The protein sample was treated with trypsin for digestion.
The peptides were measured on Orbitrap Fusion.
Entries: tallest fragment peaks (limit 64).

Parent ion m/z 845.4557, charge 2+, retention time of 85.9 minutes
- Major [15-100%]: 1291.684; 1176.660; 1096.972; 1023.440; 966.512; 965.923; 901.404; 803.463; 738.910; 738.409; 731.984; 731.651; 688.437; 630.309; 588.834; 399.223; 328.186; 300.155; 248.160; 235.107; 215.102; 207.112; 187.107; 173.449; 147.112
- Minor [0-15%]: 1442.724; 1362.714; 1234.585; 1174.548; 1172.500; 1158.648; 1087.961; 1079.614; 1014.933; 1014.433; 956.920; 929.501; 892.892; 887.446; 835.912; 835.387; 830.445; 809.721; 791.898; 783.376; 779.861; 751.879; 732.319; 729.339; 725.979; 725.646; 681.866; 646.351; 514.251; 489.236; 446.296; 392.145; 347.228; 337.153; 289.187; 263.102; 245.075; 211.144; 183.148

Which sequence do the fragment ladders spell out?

Since the precursor at m/z 845.4557 has charge 2+, its neutral mass is 1688.897 Da.

y series (read from the C-terminus; start 19.018, water plus a proton):
y1 147.112: +128.094 = K
y2 248.160: +101.048 = T
y3 347.228: +99.068 = V
y4 446.296: +99.068 = V
y6 688.437: +242.141 = possibly E + L/I, or K + N (order not shown)
y7 803.463: +115.026 = maybe D
y9 1079.614: +276.151 = possibly L/I + Y (order not shown)
y10 1176.660: +97.046 = P
y11 1291.684: +115.024 = D
y12 1362.714: +71.030 = A
The gap from the last y ion to the whole peptide (MH+) is 327.19, which corresponds to an unread stretch

b-ion series, N-terminus onward, starting at 1.007 (a proton):
b2 215.102: +214.095 = possibly D + V (order not shown)
b3 328.186: +113.084 = L/I
b4 399.223: +71.037 = A
b5 514.251: +115.028 = D
b ion 887.446: +373.195 = an unread stretch

Reading, N- to C-terminus: <gap 214.095>LADP<gap 276.151><gap 115.026><gap 242.141>VVTK (unresolved stretches are given as masses). Leu and Ile weigh the same, so both are written L.

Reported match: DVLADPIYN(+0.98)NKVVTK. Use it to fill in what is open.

- DV: calculated 214.095, observed 214.095
- IY: calculated 276.147, observed 276.151
- N(+0.98): calculated 115.027, observed 115.026
- NK: calculated 242.138, observed 242.141
Total: 1688.899 Da calculated, 1688.897 Da from the precursor.

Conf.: fairly confident
Peaks accounted for: y1 = 147.112; int(PI-CO) = 183.148; a2 = 187.107; int(PI) = 211.144; b2 = 215.102; y2 = 248.160; int(LAD) = 300.155; b3 = 328.186; y3 = 347.228; b4 = 399.223; y4 = 446.296; int(DPIY) = 489.236; b5 = 514.251; y10²⁺ = 588.834; y11²⁺ = 646.351; y12²⁺ = 681.866; y6 = 688.437; y13²⁺ = 738.409; y13²⁺ M+1 = 738.910; y7 = 803.463; b8 = 887.446; y9 = 1079.614; y10-H2O = 1158.648; y10 = 1176.660; y11 = 1291.684; y12 = 1362.714